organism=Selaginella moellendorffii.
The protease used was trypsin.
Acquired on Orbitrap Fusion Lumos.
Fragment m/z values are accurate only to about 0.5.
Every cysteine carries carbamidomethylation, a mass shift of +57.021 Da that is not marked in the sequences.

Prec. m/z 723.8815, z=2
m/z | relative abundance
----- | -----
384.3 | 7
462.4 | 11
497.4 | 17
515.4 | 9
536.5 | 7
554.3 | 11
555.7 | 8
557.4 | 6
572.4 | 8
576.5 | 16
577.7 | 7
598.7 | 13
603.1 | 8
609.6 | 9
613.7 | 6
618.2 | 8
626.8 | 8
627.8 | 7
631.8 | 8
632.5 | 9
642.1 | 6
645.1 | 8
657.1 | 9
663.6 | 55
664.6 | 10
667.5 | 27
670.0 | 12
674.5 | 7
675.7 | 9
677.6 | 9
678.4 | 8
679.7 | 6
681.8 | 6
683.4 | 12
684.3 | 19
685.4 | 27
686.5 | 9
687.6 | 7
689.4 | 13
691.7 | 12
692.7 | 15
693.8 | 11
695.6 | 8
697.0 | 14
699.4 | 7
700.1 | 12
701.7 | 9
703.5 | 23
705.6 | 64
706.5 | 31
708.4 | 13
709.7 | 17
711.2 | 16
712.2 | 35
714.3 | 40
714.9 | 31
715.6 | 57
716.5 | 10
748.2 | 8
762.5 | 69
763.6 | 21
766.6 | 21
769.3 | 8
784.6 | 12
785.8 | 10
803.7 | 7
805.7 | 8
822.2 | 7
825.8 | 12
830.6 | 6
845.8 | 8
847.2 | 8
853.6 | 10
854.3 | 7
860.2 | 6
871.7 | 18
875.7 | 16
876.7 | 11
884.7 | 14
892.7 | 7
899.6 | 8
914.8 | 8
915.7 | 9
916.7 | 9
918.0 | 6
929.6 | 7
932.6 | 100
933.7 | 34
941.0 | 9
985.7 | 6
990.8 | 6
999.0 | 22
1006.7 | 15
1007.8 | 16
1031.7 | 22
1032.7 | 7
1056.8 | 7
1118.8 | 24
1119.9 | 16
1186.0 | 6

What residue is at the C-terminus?
It is arginine (R).

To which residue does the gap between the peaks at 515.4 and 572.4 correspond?
The match is glycine (G): gap 57.0, residue mass 57.0.

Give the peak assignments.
{"y4+": 462.4, "y5+ +N": 576.5, "y6+ +S": 663.6, "y7+ +V": 762.5, "y8+ +I": 875.7, "y9+ +G": 932.6, "y10+ +V": 1031.7, "y11+ +S": 1118.8, "y13++ +GL": 645.1, "b6+": 515.4, "b7+ +G": 572.4, "b8+ +I": 685.4, "b9+ +V": 784.6, "b10+ +S": 871.7, "b11+ +N": 985.7, "b12+ +A": 1056.8, "y9-H2O+": 914.8, "y9-NH3+": 915.7, "b6-H2O+": 497.4, "b8-H2O+": 667.5, "b9-H2O+": 766.6, "parent-H2O++": 714.9, "y6+ isotope": 664.6, "b8+ isotope": 686.5, "y7+ isotope": 763.6, "y8+ isotope": 876.7, "y9+ isotope": 933.7, "y10+ isotope": 1032.7, "y11+ isotope": 1119.9}

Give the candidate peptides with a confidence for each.
ASGLSVGIVSNAESR (confidence 99%)